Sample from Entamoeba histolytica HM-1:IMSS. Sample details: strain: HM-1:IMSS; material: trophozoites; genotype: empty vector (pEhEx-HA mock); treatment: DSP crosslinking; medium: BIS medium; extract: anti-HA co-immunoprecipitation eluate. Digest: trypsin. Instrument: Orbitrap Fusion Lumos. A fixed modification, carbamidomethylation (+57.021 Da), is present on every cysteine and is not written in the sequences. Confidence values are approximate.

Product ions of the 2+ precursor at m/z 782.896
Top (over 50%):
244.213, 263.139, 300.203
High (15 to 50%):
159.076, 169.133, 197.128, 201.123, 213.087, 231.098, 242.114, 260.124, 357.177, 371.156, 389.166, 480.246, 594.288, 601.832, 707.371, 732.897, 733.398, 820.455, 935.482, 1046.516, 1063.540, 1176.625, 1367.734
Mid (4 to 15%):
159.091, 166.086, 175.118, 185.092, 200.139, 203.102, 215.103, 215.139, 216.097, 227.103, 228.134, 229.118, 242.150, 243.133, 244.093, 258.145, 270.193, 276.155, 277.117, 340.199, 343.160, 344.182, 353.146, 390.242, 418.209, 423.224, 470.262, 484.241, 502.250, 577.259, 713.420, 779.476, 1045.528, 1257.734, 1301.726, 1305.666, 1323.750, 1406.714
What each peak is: y2 +EK 276.155, y3 +F 423.224, y4 +G 480.246, y5 +N 594.288, y6 +I 707.371, y7 +I 820.455, y8 +D 935.482, y9 +Q 1063.540, y10 +L 1176.625, y11 +E 1305.666, y12 +T 1406.714, b2 +SA 159.076, b3 +T 260.124, b4 +E 389.166, b5 +L 502.250, y2-H2O 258.145, y5-NH3 577.259, y9-H2O 1045.528, y9-NH3 1046.516, b3-H2O 242.114, b4-H2O 371.156, b5-H2O 484.241, IN-CO internal 200.139, DI-CO internal 201.123, TE-CO internal 203.102, TE-H2O internal 213.087, EL-CO internal 215.139, QD-CO internal 216.097, IN internal 228.134, DI internal 229.118, TE internal 231.098, LQ internal 242.150, EL internal 243.133, QD internal 244.093, FE internal 277.117, TEL internal 344.182, LQD internal 357.177, LQDI internal 470.262
Shortlist:
1. SATELQDIINGFEK | 0.99
Modified residues: none
Elemental formula: C68H109N17O25
Backbone bonds with an ion: 11 of 13
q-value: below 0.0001
Source protein: Dedicator of cytokinesis protein (EHI_151250, C4LSG8)
Residues: 1834-1847
Species: Entamoeba histolytica